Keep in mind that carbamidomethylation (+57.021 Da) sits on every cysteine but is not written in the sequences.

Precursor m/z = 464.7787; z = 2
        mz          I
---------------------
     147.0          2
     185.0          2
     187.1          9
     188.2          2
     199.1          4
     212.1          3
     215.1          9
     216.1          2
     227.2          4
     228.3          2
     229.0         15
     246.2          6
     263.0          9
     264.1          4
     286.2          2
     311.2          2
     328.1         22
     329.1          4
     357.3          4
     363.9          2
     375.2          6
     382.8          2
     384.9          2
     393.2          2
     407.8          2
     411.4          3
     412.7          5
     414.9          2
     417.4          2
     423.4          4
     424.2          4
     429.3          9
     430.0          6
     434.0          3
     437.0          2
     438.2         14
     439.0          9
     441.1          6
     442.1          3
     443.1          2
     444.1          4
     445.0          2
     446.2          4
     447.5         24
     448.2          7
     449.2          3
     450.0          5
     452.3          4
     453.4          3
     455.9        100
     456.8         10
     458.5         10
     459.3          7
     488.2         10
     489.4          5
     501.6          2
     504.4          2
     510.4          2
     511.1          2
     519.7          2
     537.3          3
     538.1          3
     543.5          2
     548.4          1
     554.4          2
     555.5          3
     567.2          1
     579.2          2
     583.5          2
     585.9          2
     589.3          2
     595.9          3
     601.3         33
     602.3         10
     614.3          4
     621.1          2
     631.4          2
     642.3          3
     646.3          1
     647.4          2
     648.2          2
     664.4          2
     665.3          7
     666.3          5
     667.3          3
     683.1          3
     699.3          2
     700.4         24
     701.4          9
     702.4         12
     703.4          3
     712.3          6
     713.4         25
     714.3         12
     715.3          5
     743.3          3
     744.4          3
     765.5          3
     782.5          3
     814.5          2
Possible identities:
1) NNVLLEVK [99%]
Monoisotopic mass: 927.5389 Da; Precursor error: +4.2 ppm; Explained intensity: 43%; Bonds covered: 7 of 7
Assigned peaks: b2-NH3 212.1, b2 229.0, y2 246.2, b3 328.1, y3 375.2, b4-NH3 424.2, b4 441.1, p-H2O++ 455.9, y4 488.2, b5-NH3 537.3, b5 554.4, y5 601.3, y5 isotope 602.3, b6-H2O 665.3, y6 700.4, y6 isotope 701.4, b7 782.5, y7 814.5

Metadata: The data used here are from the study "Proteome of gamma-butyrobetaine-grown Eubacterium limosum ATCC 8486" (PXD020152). Species of origin: Eubacterium limosum. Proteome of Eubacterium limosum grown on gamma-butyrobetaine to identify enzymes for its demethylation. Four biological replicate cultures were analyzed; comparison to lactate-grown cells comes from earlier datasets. Conditions of this sample: strain: ATCC 8486; genome: CP019962.1; material: cells; treatment: gamma-butyrobetaine as growth substrate; dose: 50 mM; medium: defined anaerobic low salt medium. Peptides were generated by digestion with trypsin. Instrument: Orbitrap Fusion. Fragment m/z values are accurate only to about 0.5.